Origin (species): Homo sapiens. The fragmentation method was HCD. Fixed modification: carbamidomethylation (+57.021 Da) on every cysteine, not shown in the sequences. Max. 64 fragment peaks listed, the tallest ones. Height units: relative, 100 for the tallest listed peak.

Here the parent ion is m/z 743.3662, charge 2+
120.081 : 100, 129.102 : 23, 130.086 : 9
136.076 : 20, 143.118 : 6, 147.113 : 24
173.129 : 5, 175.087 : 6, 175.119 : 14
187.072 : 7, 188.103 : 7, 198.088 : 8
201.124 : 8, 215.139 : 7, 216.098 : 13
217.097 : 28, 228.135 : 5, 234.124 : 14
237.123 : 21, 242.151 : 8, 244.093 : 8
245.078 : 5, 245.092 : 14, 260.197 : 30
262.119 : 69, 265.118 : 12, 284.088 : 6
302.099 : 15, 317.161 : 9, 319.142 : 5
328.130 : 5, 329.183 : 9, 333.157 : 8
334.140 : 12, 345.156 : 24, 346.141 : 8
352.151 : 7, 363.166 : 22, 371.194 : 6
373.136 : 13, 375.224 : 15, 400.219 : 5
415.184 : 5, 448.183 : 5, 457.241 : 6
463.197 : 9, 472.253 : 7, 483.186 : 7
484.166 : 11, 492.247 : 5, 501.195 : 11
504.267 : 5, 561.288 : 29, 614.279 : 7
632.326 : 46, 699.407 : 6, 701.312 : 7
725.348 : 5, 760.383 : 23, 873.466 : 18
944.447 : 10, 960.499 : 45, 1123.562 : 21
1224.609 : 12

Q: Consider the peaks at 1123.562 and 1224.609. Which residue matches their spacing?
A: The step is 101.047; threonine (T) has residue mass 101.048 and matches it.

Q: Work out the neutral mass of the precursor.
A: 1484.718 Da, found by subtracting 1.00728 from the m/z and multiplying the difference by 2.

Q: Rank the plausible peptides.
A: FNTYSIQAGEDLK
ID confidence: firm, 99%
Next best: none

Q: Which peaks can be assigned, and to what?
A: 120.081 (F immonium); 129.102 (y1-H2O); 130.086 (y1-NH3); 136.076 (Y immonium); 147.113 (y1); 173.129 (int(SI-CO)); 187.072 (int(GE)); 188.103 (int(NT-CO)); 198.088 (int(NT-H2O)); 201.124 (int(SI)); 216.098 (int(NT)); 234.124 (a2); 237.123 (int(TY-CO)); 242.151 (int(IQ)); 245.078 (int(ED)); 245.092 (b2-NH3); 260.197 (y2); 262.119 (b2); 265.118 (int(TY)); 284.088 (int(GED-H2O)); 302.099 (int(GED)); 329.183 (int(SIQ)); 334.140 (int(TYS-H2O)); 345.156 (b3-H2O); 346.141 (b3-NH3); 352.151 (int(TYS)); 363.166 (b3); 373.136 (int(AGED)); 375.224 (y3); 400.219 (int(SIQA)); 415.184 (int(GEDL)); 492.247 (int(YSIQ)); 504.267 (y4); 561.288 (y5); 632.326 (y6); 760.383 (y7); 873.466 (y8); 960.499 (y9); 1123.562 (y10); 1224.609 (y11)

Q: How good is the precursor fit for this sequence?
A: The computed m/z is 743.3646; the error is therefore +2.1 ppm.

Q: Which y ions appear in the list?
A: y1, y2, y3, y4, y5, y6, y7, y8, y9, y10 and y11.

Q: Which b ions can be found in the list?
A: b2 and b3.